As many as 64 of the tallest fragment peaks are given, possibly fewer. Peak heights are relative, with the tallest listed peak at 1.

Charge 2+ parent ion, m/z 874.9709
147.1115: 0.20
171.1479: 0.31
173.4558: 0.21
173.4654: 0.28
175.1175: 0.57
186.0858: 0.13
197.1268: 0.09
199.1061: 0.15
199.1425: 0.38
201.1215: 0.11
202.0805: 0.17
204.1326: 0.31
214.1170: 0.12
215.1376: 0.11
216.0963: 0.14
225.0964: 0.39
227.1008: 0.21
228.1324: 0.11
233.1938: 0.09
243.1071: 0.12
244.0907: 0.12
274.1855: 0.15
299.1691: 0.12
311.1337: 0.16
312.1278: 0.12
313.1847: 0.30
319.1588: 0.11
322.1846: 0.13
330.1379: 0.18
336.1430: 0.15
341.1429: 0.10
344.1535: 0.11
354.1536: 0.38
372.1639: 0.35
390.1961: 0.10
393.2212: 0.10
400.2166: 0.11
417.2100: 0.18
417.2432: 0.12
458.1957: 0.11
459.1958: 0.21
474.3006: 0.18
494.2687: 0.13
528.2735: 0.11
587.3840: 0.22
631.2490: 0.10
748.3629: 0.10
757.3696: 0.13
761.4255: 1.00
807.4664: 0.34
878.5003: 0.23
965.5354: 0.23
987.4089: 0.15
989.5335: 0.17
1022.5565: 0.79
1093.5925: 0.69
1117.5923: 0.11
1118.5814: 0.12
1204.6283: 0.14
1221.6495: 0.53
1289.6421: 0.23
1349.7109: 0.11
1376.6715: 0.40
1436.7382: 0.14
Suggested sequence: VVNSQQAGSAGYLSIVR
Match probability: 0.99
Modifications: none
Elemental formula: C75H125N23O25
Calculated mass: 1747.9217 Da
Precursor error: +3.2 ppm
Bonds covered: 13 of 16
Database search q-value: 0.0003
Measured neutral mass: 1747.927 Da
Explained peaks:
175.1175: y1
274.1855: y2
474.3006: y4
587.3840: y5
807.4664: y7
878.5003: y8
965.5354: y9
1022.5565: y10
1093.5925: y11
1221.6495: y12
1349.7109: y13
1436.7382: y14
199.1425: b2
313.1847: b3
400.2166: b4
528.2735: b5
1204.6283: y12-NH3
171.1479: a2
216.0963: int. AGS
312.1278: int. NSQ-H2O
330.1379: int. NSQ
344.1535: int. SQQ
458.1957: int. NSQQ

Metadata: Conditions of this sample: organism: mouse gut microbiome with Escherichia coli spike-in; material: feces peptides spiked with E. coli peptides; treatment: 13C-labeled E. coli peptide spike-in; dose: 50 atom% 13C. enzyme=trypsin. Spectra were recorded on Orbitrap Fusion using HCD fragmentation.